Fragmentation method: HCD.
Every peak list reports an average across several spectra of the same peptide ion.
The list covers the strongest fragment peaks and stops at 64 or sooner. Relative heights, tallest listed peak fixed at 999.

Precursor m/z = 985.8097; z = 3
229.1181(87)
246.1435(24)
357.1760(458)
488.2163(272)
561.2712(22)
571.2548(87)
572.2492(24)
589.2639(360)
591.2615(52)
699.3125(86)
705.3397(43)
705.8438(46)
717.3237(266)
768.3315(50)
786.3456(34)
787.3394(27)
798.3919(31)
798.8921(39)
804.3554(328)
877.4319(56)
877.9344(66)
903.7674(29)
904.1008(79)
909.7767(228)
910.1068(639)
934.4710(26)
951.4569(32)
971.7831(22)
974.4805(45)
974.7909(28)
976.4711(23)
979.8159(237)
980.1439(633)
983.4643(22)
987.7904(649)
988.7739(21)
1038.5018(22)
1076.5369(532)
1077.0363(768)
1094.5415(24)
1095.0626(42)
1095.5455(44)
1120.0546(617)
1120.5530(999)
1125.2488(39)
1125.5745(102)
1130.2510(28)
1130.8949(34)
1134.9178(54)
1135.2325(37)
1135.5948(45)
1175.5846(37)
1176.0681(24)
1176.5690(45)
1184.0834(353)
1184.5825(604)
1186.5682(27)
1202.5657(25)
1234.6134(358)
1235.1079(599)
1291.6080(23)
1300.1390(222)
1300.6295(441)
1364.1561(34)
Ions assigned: 229.1181 is b2, 357.1760 is b3, 488.2163 is b4, 561.2712 is a5, 571.2548 is b5-H2O, 572.2492 is b5-H2O M+1, 589.2639 is b5, 699.3125 is b6-H2O, 705.3397 is y13++, 705.8438 is y13++ M+1, 717.3237 is b6, 768.3315 is y7, 786.3456 is b7-H2O, 787.3394 is b7-NH3, 798.3919 is y15++, 798.8921 is y15++ M+1, 804.3554 is b7, 877.4319 is y17++, 877.9344 is y17++ M+1, 909.7767 is y26+++, 910.1068 is y26+++ M+1, 979.8159 is precursor-H2O+++, 980.1439 is precursor-NH3+++, 1076.5369 is y21++, 1077.0363 is y21++ M+1, 1094.5415 is b21++, 1120.0546 is y22++, 1120.5530 is y22++ M+1, 1184.0834 is y23++, 1184.5825 is y23++ M+1, 1202.5657 is b11, 1234.6134 is y24++, 1235.1079 is y24++ M+1, 1291.6080 is y25-NH3++, 1300.1390 is y25++, 1300.6295 is y25++ M+1, 1364.1561 is y26++
Top candidate: DIQMTQSPSTLSASVGDRVTITC[Carbamidomethyl]SASSR
Probability correct: 90%
Residues the ladder does not order: D1-I2, P8-L11, S12-A13, S14-V15, G16-I21, T22-R28